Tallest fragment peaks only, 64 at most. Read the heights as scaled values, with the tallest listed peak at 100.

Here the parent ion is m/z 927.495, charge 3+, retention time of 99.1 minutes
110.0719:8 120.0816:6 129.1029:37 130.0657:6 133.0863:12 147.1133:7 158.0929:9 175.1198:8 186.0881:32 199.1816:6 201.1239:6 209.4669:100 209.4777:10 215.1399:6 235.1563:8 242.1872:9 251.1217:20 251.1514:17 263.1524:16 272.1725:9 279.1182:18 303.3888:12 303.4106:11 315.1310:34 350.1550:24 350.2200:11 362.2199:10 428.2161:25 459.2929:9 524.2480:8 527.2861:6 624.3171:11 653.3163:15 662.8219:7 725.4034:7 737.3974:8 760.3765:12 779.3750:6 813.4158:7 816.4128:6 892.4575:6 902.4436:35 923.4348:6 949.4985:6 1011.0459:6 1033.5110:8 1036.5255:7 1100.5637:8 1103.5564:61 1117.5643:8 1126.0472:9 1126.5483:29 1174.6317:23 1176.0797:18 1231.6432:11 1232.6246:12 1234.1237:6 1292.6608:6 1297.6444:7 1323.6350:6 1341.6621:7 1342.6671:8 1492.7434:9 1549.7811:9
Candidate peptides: {"ALSDHHVYLEGTLLKPNMVTAGQSAK": "90%"}
Mods: none; Elemental formula: C122H198N34O38S; Theoretical neutral mass: 2779.4327 Da; Bond coverage: 9 of 25; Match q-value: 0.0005; Neutral mass: 2779.463 Da
Fragment annotation: 110.0719: H immonium, 129.1029: y(1)-H2O, 147.1133: y(1), 201.1239: y(2)-NH3, 524.2480: b(5), 653.3163: b(12)-H2O++, 760.3765: b(7), 892.4575: y(9), 923.4348: b(8), 1011.0459: y(19)++, 1036.5255: b(9), 1103.5564: y(11), 1231.6432: y(12), 1323.6350: b(12)

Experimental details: Organism: Drosophila melanogaster. Proteins were proteolysed with trypsin. MS/MS fragmentation: HCD.